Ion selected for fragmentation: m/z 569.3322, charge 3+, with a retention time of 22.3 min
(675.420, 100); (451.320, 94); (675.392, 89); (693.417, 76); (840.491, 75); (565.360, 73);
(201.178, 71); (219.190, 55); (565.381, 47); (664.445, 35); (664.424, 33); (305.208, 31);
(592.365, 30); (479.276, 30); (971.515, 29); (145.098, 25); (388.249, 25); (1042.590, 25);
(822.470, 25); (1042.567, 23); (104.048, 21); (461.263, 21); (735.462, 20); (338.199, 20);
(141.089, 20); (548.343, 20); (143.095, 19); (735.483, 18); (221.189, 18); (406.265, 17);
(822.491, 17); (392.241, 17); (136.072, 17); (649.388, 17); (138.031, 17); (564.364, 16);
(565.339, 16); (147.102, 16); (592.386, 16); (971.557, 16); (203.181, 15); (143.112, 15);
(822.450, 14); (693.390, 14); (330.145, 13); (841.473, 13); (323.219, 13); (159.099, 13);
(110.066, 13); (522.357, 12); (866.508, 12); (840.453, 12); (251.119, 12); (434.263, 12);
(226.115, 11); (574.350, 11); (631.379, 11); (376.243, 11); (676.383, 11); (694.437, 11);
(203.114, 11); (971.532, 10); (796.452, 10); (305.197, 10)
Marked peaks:
451.320: y1
565.360: y2
664.424: y3
735.462: y4
866.508: y5
392.241: b1
479.276: b2
592.365: b3
693.417: b4
840.491: b5
971.515: b6
1042.567: b7
548.343: y2-NH3
461.263: b2-H2O
574.350: b3-H2O
675.392: b4-H2O
822.470: b5-H2O
564.364: a3
Assignment: (itraq8)-SSLTFMAVNK(itraq8), secure
PTMs: an iTRAQ 8-plex tag on the N-terminus and an iTRAQ 8-plex tag on K10; Formula: C62[13C]14H128N18[15N]2O21S; Calculated monoisotopic mass: 1704.9694 Da; Mass error: +3.1 ppm; Protein's organism: Arachis hypogaea; Residues whose order the peaks leave open: none

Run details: The specimen is from Arachis hypogaea. Protease: trypsin. Spectra from TripleTOF 5600.